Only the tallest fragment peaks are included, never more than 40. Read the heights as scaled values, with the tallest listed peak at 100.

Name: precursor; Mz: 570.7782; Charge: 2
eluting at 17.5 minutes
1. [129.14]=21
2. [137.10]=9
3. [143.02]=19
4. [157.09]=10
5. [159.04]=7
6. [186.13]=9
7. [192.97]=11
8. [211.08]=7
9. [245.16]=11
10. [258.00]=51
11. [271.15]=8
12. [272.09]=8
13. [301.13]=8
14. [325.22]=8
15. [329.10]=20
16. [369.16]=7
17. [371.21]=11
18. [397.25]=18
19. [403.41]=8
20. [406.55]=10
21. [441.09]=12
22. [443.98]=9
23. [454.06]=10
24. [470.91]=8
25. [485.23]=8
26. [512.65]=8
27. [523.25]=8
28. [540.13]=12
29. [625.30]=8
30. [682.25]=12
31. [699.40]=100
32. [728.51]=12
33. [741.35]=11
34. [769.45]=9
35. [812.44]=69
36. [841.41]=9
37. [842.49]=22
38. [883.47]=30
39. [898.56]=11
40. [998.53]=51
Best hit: AADALEEQQR[Label:13C(6)15N(4)] (99%)
PTMs: a heavy SILAC label on R10 | Calculated mass: 1139.5446 Da | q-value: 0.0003 | Protein match: Nuclear mitotic apparatus protein 1 (NUMA1, Q14980) | Organism: Homo sapiens
Peak labels:
b2	143.02
b3	258.00
a4	301.13
b4	329.10
y3	441.09
b7-H2O or y5-NH3	682.25
y5	699.40
y6	812.44
y7	883.47
y8	998.53

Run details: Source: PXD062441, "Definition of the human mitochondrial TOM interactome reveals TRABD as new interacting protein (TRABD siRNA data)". The sample was taken from Homo sapiens. The sample: strain: HEK293 Flp-In T-REx; material: whole cell lysate; medium: SILAC DMEM high glucose with 10% dialyzed FBS; time: 72 h after siRNA transfection; silac mix: TRABD siRNA versus non-targeting siRNA. Peptides were produced with trypsin as the protease. Data were collected with HCD fragmentation on Orbitrap Ascend. Fragment masses are of low resolution, good to about 0.5 m/z.